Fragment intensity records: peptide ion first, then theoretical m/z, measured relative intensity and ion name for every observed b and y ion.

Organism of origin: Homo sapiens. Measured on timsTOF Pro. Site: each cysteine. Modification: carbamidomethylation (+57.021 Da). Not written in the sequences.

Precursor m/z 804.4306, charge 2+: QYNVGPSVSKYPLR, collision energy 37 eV
292.13 59 b2
385.26 79 y3
406.17 100 b3
505.24 87 b4
548.32 67 y4
562.26 24 b5
676.41 51 y5
763.45 59 y6
845.42 11 b8
862.51 30 y7
932.45 57 b9
1046.60 45 y9
1060.54 11 b10
1103.62 73 y10
1202.69 28 y11
1316.73 22 y12
1320.66 44 b12

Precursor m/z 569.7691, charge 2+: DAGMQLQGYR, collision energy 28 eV
244.09 26 b3
338.18 10 y2
375.13 75 b4
395.20 41 y3
503.19 71 b5
523.26 77 y4
616.28 27 b6
636.35 100 y5
744.33 38 b7
764.40 62 y6
801.36 27 b8
895.45 22 y7
952.47 52 y8

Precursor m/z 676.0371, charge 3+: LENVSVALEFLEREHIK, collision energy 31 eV
243.13 57 b2
260.20 17 y2
357.18 38 b3
397.26 20 y3
456.25 26 b4
536.30 50 y8²⁺
600.82 87 y9²⁺
642.35 35 b6
657.36 40 y10²⁺
682.40 31 y5
692.88 24 y11²⁺
713.38 41 b7
742.42 27 y12²⁺
785.93 43 y13²⁺
835.47 35 y14²⁺
892.49 100 y15²⁺
957.01 30 y16²⁺
1071.59 34 y8
1200.64 26 y9
1313.72 32 y10
1384.76 15 y11
1483.83 16 y12
1570.86 31 y13

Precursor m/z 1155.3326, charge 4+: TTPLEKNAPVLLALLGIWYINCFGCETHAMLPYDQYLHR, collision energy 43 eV
674.90 90 b13²⁺
716.38 14 y5
873.03 33 b17²⁺
1047.60 70 b19²⁺
1091.53 39 y8
1104.15 39 b20²⁺
1263.06 16 y20²⁺
1314.72 13 b23²⁺
1344.59 51 y21²⁺
1437.63 100 y22²⁺
1522.69 52 y24²⁺

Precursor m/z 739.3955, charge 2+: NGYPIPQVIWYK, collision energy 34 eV
310.18 100 y2
335.14 57 b3
432.19 53 b4
496.26 77 y3
933.52 43 y7
1143.66 49 y9

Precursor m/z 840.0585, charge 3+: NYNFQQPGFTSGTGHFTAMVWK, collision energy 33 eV
278.11 48 b2
333.19 41 y2
392.16 100 b3
510.26 96 y8²⁺
539.22 28 b4
634.34 24 y5
667.28 25 b5
795.34 56 b6
813.89 46 y15²⁺
818.86 9 b15²⁺
862.42 73 y16²⁺
926.45 83 y17²⁺
990.48 51 y18²⁺
1064.01 51 y19²⁺
1093.49 21 b20²⁺
1096.48 45 b9
1121.03 92 y20²⁺
1422.68 39 y13

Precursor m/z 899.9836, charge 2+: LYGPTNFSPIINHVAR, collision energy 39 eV
246.16 36 y2
345.22 26 y3
596.33 64 y5
709.41 60 y6
793.39 27 b7
880.42 12 b8
919.55 13 y8
1006.58 100 y9
1153.65 51 y10
1203.64 22 b11
1267.69 41 y11
1454.74 23 b13
1522.81 23 y14

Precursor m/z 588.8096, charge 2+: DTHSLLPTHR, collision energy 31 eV
354.14 100 b3
510.28 19 y4
554.26 60 b5
736.45 79 y6
823.48 71 y7

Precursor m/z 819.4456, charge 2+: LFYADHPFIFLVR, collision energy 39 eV
261.16 29 b2
387.27 26 y3
424.22 21 b3
495.26 22 b4
534.34 21 y4
610.29 64 b5
647.42 22 y5
747.35 14 b6
794.49 30 y6
891.55 100 y7
991.47 32 b8
1028.60 22 y8
1104.55 10 b9
1143.63 11 y9
1214.67 22 y10
1251.62 5 b10
1364.70 33 b11
1377.73 11 y11
1463.77 11 b12